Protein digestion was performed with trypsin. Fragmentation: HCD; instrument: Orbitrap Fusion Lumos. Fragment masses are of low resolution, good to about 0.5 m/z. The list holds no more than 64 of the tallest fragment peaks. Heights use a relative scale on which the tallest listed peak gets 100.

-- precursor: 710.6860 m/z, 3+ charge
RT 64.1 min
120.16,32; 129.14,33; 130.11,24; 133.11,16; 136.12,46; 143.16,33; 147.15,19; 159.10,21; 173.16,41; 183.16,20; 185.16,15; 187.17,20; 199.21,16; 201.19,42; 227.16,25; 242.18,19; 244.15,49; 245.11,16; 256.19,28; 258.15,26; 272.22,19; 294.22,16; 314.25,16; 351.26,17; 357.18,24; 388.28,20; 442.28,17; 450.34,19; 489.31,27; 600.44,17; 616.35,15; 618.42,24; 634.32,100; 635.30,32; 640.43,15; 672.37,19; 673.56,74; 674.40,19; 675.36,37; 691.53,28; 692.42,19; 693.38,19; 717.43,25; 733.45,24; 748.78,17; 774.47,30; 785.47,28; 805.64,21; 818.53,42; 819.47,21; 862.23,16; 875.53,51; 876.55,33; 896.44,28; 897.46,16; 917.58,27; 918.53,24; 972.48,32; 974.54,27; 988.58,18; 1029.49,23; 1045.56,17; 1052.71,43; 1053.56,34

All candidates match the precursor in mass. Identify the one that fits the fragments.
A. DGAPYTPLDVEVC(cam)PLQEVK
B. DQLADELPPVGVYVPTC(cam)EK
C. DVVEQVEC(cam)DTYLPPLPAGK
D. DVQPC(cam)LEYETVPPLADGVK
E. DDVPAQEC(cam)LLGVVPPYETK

B, peptide DQLADELPPVGVYVPTC(cam)EK. A count of matched b and y ions gives 8 for A, 10 for B, 2 for C, 4 for D and 1 for E.

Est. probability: 99%
Peak identities: 634.32 -> y5; 673.56 -> y12^2+; 244.15 -> b2; 136.12 -> imm. Y; 129.14 -> y1-18; 635.30 -> y5 isotope; 896.44 -> y7; 785.47 -> b7 or y14-18^2+; 258.15 -> y2-18; 227.16 -> b2-17; 733.45 -> y6; 357.18 -> b3; 672.37 -> b6; 147.15 -> y1; 897.46 -> y7 isotope